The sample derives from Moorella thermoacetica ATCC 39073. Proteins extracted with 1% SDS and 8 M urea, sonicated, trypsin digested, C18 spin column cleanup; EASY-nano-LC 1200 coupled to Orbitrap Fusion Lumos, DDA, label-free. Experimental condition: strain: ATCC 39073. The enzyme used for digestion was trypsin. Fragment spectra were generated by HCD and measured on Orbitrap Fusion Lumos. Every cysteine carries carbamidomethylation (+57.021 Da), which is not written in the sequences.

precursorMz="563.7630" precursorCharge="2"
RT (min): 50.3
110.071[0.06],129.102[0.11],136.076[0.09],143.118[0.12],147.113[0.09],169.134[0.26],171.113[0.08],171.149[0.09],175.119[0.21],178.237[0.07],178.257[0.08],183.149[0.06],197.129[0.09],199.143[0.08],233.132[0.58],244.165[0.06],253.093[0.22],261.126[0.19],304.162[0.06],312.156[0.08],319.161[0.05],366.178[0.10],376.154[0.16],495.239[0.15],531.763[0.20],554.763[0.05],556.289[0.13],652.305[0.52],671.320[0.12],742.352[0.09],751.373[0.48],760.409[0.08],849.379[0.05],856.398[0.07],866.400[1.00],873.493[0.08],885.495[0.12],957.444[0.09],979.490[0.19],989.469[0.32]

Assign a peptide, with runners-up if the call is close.
M(+15.99)LDVSNFER
Certainty: almost certain, 99%

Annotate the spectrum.
- 175.119: y_1
- 197.129: b_2-CH4SO
- 233.132: a_2
- 261.126: b_2
- 304.162: y_2
- 312.156: b_3-CH4SO
- 376.154: b_3
- 531.763: precursor-CH4SO^2+
- 554.763: precursor-H2O^2+
- 652.305: y_5
- 751.373: y_6
- 849.379: y_7-NH3
- 866.400: y_7
- 979.490: y_8